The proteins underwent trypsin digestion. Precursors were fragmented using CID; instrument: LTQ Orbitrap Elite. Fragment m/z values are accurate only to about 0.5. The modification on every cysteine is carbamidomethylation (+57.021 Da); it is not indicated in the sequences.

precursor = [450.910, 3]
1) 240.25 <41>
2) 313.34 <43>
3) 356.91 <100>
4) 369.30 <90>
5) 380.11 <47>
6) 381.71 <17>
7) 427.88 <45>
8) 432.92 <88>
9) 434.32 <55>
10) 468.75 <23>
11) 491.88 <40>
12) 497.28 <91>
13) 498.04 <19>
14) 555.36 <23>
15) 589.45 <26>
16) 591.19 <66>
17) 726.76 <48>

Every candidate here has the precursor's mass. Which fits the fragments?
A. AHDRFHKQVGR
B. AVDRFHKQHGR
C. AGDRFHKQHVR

AVDRFHKQHGR, labeled B.

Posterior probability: 99%
Fragment annotation: {"y5++": 313.34, "y3+": 369.30, "y6++": 381.71, "b7++": 427.88, "b8++": 491.88, "y4+": 497.28, "b5+": 589.45, "y9++": 591.19}